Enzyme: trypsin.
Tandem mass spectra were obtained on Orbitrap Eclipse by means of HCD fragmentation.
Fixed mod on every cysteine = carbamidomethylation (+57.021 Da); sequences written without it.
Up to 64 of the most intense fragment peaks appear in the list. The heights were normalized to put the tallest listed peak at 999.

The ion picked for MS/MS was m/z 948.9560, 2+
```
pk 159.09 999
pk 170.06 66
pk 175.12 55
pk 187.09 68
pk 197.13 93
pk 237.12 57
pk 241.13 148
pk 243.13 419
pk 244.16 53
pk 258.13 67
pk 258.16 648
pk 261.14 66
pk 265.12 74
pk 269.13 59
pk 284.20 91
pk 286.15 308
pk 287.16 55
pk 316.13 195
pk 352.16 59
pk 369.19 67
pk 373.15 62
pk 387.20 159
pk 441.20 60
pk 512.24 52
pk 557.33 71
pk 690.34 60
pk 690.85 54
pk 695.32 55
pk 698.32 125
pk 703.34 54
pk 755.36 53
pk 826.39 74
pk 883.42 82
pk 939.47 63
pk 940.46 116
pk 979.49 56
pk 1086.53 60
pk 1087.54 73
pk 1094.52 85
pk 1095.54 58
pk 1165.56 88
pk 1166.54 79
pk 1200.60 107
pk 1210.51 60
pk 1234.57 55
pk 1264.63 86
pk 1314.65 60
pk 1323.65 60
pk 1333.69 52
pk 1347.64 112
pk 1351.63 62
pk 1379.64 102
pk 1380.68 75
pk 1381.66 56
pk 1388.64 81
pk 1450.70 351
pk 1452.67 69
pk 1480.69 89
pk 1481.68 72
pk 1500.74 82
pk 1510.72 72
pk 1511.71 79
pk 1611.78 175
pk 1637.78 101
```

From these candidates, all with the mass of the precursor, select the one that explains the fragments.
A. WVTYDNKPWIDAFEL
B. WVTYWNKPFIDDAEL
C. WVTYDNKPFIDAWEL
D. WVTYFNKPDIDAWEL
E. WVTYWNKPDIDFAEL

Selected: D, WVTYFNKPDIDAWEL. The number of matched b and y ions is 7 for A, 8 for B, 11 for C, 14 for D and 7 for E.

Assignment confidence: very strong
Ions assigned: imm. W at 159.09 | int. TY-CO at 237.12 | y2-H2O at 243.13 | a2 at 258.16 | y2 at 261.14 | int. TY at 265.12 | b2 at 286.15 | int. WE at 316.13 | b3-H2O at 369.19 | b3 at 387.20 | int. PDID at 441.20 | int. PDIDA at 512.24 | b11^2 at 690.34 | b14^2 at 883.42 | b7 at 939.47 | precursor-NH3^2 at 940.46 | y9 at 1086.53 | y9 M+1 at 1087.54 | y10 at 1200.60 | b10 at 1264.63 | y11 at 1347.64 | b11 at 1379.64 | b12 at 1450.70 | y12 at 1510.72 | y13 at 1611.78